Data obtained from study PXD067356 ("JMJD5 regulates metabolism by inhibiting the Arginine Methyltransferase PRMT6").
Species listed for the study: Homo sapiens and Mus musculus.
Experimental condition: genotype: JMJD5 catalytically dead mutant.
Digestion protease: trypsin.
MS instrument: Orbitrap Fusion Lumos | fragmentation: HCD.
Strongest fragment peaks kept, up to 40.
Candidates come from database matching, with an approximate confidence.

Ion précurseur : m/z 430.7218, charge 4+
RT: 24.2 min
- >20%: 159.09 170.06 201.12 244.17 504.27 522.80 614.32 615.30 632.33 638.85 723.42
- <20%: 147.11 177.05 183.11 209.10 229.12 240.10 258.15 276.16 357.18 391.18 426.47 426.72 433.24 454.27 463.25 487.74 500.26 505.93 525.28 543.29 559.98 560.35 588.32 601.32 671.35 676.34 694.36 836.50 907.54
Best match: WEQTMHAIYERKK
ID confidence: very strong
Chemical formula: C77H118N22O21S; Calculated mass: 1718.8563 Da; Backbone bonds with an ion: 8 of 12; Protein: Malonyl-CoA-acyl carrier protein transacylase, mitochondrial (MCAT, Q8IVS2); Organism: Homo sapiens
Peaks accounted for:
y1	147.11
immonium W	159.09
prec-17^4	426.47
prec-17^4 iso1	426.72
y7^2	454.27
y8^2	522.80
y4	560.35
y9^2	588.32
y10^2	638.85
y11-17^2	694.36
y5	723.42
y6	836.50
y7	907.54